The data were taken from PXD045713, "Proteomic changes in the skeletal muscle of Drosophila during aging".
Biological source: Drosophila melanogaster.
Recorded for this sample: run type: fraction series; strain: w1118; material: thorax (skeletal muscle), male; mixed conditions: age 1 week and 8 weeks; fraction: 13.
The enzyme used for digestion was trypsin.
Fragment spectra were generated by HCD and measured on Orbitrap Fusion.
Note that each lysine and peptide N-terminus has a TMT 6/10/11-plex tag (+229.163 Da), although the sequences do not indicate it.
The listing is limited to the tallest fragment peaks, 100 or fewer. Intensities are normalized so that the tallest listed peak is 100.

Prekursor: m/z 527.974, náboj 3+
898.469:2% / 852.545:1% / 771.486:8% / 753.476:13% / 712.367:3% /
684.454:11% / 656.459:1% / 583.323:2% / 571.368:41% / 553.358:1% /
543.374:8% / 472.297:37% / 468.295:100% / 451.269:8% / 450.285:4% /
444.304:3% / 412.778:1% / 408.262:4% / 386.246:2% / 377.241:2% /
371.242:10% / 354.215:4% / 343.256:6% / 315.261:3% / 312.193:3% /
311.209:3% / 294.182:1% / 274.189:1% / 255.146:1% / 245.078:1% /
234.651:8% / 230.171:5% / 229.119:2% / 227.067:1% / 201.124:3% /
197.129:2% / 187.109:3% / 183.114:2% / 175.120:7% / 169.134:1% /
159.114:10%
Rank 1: IEVISVEDPPVR
Estimated probability: 99%
Could also be: none found
Formula: C68[13C]4H121N16[15N]O22
Calculated monoisotopic mass: 1580.8977 Da
Explained intensity: 95%
Bonds covered: 11 of 11
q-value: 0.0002
Protein: Electron transfer flavoprotein subunit beta (Etfb, Q8MR58)
Species: Drosophila melanogaster
Assignments:
m/z 159.11: internal-SV-CO
m/z 169.13: internal-PV-CO
m/z 175.12: y1
m/z 183.11: internal-IS-H2O
m/z 187.11: internal-SV
m/z 197.13: internal-PV
m/z 201.12: internal-IS
m/z 227.07: internal-ED-H2O
m/z 229.12: internal-EV
m/z 230.17: tag ion
m/z 234.65: y4++
m/z 245.08: internal-ED
m/z 274.19: y2
m/z 294.18: internal-PPV
m/z 315.26: a1
m/z 343.26: b1
m/z 354.22: y3-NH3
m/z 371.24: y3
m/z 444.30: a2
m/z 450.29: y4-H2O
m/z 451.27: y4-NH3
m/z 468.30: y4
m/z 472.30: b2
m/z 543.37: a3
m/z 553.36: b3-H2O
m/z 571.37: b3
m/z 583.32: y5
m/z 656.46: a4
m/z 684.45: b4
m/z 712.37: y6
m/z 753.48: b5-H2O
m/z 771.49: b5
m/z 852.55: b6-H2O
m/z 898.47: y8